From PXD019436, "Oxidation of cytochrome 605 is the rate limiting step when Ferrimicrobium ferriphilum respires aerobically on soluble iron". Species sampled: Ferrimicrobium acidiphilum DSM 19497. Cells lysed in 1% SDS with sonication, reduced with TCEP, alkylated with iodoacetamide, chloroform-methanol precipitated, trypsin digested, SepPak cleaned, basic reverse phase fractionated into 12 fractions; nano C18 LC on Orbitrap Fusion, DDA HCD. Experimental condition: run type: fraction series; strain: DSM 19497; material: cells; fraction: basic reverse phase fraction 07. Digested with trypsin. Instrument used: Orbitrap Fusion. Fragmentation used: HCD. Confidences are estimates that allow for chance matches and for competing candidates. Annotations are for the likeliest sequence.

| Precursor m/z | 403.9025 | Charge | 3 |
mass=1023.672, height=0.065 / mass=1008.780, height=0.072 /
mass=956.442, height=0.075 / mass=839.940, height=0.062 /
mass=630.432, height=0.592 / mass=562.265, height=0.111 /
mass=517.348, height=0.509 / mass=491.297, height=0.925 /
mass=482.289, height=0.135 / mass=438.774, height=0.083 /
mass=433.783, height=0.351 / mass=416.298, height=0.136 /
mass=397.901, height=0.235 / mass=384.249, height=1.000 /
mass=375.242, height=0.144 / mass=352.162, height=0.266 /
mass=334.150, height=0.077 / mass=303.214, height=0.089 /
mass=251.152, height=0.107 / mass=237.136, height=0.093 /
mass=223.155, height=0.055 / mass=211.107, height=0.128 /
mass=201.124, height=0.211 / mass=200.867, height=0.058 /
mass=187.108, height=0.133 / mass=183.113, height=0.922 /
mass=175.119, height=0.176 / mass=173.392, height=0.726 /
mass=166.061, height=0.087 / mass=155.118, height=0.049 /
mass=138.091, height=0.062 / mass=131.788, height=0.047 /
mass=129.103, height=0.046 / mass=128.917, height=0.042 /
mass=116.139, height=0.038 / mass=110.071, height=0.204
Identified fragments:
110.07	immonium H
175.12	y1
201.12	a2
211.11	b2-H2O
223.16	internal HL-CO
237.14	internal VH
251.15	internal HL
303.21	y2
352.16	internal DVH
375.24	y6-H2O^2
384.25	y6^2
397.90	p-H2O^3
416.30	y3
433.78	y7^2
482.29	y8-H2O^2
491.30	y8^2
517.35	y4
562.27	b5-H2O
630.43	y5
Candidates, best first:
1) EVDVHLTIKR [firm]
PTMs: none; Chemical formula: C53H92N16O16; Theoretical neutral mass: 1208.6877 Da; Precursor mass error: -1.7 ppm; Matched intensity: 67%; Bond coverage: 8 of 9; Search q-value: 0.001; Species: Ferrimicrobium acidiphilum; Residues whose order the peaks leave open: E1-V2